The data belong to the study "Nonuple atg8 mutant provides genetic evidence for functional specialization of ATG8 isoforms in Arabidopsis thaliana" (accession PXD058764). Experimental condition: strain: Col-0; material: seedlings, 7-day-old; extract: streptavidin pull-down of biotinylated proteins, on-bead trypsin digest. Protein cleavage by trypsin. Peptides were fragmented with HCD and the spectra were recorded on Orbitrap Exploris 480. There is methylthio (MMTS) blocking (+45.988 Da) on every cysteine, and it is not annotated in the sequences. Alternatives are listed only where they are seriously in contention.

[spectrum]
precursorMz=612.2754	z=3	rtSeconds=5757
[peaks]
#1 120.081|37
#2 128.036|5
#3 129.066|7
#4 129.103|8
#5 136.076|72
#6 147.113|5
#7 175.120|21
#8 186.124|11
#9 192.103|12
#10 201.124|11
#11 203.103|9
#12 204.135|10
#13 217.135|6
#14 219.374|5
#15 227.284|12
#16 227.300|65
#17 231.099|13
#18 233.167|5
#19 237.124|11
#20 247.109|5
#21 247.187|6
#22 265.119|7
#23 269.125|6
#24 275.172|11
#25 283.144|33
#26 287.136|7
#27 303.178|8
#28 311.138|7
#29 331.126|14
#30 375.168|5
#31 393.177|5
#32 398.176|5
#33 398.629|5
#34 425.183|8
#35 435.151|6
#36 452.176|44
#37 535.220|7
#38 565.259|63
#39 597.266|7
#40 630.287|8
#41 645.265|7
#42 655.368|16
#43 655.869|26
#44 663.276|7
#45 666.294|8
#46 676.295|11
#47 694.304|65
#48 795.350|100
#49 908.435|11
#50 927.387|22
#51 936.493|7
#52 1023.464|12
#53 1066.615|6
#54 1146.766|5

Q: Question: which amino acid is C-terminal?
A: Arginine, written R.

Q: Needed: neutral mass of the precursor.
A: Subtract 1.00728 from the m/z and multiply the result by 3: 1833.804 Da.

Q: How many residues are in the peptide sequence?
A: Its length is 16 residues.

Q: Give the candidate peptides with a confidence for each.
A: YTQGFSGADITEICQR
Est. probability: 99%

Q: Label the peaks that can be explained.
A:
120.081  imm. F
129.066  int. GA
136.076  imm. Y
175.120  y1
203.103  int. TE-CO
231.099  int. TE
237.124  a2
247.109  b2-H2O
265.119  b2
269.125  int. TQG-H2O
287.136  int. TQG
303.178  y2
331.126  int. SGAD
375.168  b3-H2O
393.177  b3
398.176  y6++
435.151  y3-NH3
452.176  y3
565.259  y4
597.266  b5
666.294  b6-H2O
676.295  y5-H2O
694.304  y5
795.350  y6
908.435  y7
927.387  b9
1023.464  y8

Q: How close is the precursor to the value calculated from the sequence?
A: Error in ppm: +1.0 (calculated m/z 612.2748).

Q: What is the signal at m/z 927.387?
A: The ion observed at m/z 927.387 is b9. It represents the first 9 residues (YTQGFSGAD), charge 1+.